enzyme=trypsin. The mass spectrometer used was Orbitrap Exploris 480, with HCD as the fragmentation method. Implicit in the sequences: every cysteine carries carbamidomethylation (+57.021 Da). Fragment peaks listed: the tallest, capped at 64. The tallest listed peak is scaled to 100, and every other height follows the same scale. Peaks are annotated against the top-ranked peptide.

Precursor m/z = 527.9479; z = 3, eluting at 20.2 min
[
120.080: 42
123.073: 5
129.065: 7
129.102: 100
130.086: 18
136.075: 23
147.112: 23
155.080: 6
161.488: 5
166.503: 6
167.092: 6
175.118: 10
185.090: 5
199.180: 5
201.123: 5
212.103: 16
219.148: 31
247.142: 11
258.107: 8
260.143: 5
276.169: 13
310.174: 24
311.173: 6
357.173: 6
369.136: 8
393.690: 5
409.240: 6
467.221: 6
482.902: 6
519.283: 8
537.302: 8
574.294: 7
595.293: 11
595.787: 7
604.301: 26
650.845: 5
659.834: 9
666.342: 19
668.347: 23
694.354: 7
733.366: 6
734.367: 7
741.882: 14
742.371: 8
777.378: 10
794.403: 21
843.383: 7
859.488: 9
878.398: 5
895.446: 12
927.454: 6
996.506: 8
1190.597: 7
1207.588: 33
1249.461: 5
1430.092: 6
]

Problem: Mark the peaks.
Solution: y1 at 147.11 | y2 at 310.17 | y3 at 409.24 | y4 at 537.30 | y5 at 666.34 | y6 at 794.40 | y7 at 895.45 | y8 at 996.51 | y10 at 1207.59 | y10²⁺ at 604.30 | y11²⁺ at 668.35 | y12²⁺ at 741.88 | b2 at 247.14 | y1-H2O at 129.10 | y1-NH3 at 130.09 | y6-NH3 at 777.38 | y10-H2O²⁺ at 595.29 | y10-NH3²⁺ at 595.79 | y11-NH3²⁺ at 659.83 | y12-NH3²⁺ at 733.37 | a2 at 219.15 | int PN at 212.10 | int QE at 258.11 | int FK at 276.17 | int EQV at 357.17 | F immonium at 120.08 | Y immonium at 136.08

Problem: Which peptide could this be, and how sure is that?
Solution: VFKPNTTQEQVYK
P(correct): 99%
Runners-up: -